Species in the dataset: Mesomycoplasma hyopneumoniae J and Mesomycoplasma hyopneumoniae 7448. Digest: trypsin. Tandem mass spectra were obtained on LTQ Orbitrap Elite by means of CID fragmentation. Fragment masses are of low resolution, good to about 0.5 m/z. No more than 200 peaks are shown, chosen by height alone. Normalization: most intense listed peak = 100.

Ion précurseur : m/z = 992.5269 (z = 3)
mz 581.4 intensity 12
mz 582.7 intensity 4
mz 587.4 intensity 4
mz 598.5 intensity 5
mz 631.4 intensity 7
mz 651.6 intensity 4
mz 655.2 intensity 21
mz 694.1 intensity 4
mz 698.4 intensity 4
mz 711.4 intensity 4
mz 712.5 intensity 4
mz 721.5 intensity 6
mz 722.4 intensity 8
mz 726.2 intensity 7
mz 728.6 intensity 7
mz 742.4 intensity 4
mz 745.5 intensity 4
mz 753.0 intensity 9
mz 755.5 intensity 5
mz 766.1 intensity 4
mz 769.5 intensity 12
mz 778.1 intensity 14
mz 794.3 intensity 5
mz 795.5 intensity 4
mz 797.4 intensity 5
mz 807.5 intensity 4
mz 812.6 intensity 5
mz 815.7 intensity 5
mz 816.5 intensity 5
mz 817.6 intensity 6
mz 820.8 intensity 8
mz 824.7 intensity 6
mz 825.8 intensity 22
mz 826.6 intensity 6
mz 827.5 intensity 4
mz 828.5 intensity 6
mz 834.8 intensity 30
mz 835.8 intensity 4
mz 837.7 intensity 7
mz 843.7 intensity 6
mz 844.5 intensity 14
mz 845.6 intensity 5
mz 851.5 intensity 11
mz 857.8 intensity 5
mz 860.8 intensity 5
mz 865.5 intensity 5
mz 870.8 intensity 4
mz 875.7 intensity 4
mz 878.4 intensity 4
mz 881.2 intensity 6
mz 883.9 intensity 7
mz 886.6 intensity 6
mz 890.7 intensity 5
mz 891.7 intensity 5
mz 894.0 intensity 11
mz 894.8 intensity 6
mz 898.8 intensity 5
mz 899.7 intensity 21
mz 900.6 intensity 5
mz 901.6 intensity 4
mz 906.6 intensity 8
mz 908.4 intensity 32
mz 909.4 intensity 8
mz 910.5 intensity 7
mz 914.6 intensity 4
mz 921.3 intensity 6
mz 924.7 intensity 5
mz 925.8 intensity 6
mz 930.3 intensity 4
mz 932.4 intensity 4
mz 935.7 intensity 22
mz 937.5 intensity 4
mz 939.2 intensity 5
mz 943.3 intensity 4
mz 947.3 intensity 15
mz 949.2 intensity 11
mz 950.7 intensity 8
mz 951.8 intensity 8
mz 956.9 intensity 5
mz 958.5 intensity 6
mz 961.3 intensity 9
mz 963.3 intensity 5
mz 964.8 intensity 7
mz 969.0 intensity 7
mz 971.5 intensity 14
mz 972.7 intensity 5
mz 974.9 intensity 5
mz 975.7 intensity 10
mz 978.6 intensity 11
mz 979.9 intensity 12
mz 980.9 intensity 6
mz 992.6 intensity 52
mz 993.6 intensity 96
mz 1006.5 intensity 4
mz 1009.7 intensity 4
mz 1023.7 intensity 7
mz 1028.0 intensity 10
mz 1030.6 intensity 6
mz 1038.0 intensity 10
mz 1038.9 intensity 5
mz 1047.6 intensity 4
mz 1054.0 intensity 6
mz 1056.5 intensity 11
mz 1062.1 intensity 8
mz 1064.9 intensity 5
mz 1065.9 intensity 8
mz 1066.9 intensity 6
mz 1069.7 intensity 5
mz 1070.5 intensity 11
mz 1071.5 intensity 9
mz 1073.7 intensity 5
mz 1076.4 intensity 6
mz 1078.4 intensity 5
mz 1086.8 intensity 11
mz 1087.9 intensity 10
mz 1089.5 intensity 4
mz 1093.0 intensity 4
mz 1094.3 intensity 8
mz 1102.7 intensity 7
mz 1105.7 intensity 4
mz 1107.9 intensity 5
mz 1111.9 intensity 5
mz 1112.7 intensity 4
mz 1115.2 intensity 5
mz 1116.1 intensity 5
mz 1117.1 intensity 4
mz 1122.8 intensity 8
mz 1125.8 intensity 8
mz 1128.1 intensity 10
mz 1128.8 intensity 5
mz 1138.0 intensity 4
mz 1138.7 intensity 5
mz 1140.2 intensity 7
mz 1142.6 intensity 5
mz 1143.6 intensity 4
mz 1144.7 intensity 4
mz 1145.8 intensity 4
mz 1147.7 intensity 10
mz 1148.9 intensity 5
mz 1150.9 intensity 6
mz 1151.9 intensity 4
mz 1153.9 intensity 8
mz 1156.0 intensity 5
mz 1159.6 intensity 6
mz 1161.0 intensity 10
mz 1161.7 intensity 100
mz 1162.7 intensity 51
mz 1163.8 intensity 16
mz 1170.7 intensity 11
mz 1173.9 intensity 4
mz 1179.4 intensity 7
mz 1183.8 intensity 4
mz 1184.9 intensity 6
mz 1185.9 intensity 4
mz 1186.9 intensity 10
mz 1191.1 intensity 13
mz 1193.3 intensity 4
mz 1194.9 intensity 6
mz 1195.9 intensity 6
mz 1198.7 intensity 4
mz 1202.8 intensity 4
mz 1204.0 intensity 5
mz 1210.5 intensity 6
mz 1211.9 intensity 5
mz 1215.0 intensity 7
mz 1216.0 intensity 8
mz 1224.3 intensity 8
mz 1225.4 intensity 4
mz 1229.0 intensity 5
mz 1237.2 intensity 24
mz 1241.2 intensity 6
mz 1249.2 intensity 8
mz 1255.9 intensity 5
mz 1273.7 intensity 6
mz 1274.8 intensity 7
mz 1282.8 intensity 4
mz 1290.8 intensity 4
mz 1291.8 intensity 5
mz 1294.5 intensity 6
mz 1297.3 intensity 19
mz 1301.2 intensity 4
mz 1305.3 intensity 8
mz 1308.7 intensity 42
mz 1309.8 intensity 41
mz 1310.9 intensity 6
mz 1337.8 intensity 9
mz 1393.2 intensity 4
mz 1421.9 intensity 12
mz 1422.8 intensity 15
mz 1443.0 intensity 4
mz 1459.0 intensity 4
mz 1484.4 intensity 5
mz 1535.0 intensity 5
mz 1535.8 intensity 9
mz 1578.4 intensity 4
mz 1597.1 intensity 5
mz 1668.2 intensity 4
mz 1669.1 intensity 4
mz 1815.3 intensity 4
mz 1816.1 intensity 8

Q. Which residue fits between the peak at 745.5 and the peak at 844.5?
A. The match is valine (V): gap 99.0, residue mass 99.1.

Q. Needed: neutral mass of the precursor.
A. From (m/z − 1.00728) × 3 we get 2974.559 Da.

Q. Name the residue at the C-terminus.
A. Lysine [K].

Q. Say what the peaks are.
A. {"722.4": "y7", "950.7": "y9 +LD", "1161.7": "y11 +PN", "581.4": "y11(2+)", "1308.7": "y12 +F", "655.2": "y12(2+)", "1421.9": "y13 +I", "1038.0": "y19(2+)", "631.4": "b5", "745.5": "b6 +N", "844.5": "b7 +V", "778.1": "b14(2+)", "834.8": "b15(2+) +I", "908.4": "b16(2+) +F", "1070.5": "b19(2+) +PNL", "1128.1": "b20(2+) +D", "1305.3": "b24(2+)", "1125.8": "b10-18", "845.6": "b7 13C", "1162.7": "y11 13C", "1309.8": "y12 13C"}

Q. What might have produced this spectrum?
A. (-17.03)-QKYEVNVGKNANILIFPNLDAGNIGYK, 0.99

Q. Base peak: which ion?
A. That's y11 at m/z 1161.7, in other words the last 11 residues (PNLDAGNIGYK), charge 1+.

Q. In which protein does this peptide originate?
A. Phosphate acetyltransferase (pta, Q4A9H9, Mesomycoplasma hyopneumoniae), residues 242 to 268.

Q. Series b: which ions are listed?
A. b5, b6, b7, b14, b15, b16, b19, b20 and b24.